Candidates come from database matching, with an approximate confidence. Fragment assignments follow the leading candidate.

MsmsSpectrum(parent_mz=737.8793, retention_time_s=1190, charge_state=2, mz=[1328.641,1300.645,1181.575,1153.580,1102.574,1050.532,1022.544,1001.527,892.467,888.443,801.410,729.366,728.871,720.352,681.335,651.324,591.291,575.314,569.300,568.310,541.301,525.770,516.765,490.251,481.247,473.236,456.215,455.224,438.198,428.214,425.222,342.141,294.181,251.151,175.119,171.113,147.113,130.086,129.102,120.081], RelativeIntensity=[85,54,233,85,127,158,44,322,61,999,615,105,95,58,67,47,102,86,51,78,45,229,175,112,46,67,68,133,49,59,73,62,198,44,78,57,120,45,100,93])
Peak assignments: 147.113 y1; 294.181 y2; 425.222 y3; 681.335 y11^2; 251.151 b2; 651.324 b5; 892.467 b7; 490.251 b8^2; 1050.532 b9; 525.770 b9^2; 1181.575 b10; 591.291 b10^2; 1328.641 b11; 129.102 y1-H2O; 130.086 y1-NH3; 481.247 b8-H2O^2; 516.765 b9-H2O^2; 1022.544 a9; 1153.580 a10; 1300.645 a11; 728.871 precursor-H2O^2; 729.366 precursor-NH3^2; 120.081 Imm-F
ID: IHERDLQSAMFK
P(correct): 99%
Other contenders: nothing close
Mods: none; Monoisotopic mass: 1473.7398 Da; Bond coverage: 8 of 11; Measured neutral mass: 1473.744 Da

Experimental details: Material from Akkermansia muciniphila ATCC BAA-835 was analysed. Sample details: strain: MucT (ATCC BAA-835); material: cells; medium: basal medium; treatment: vehicle control; time: 12 h. Proteins were subjected to digestion with trypsin. Instrument: Orbitrap Exploris 480 (fragmentation by HCD).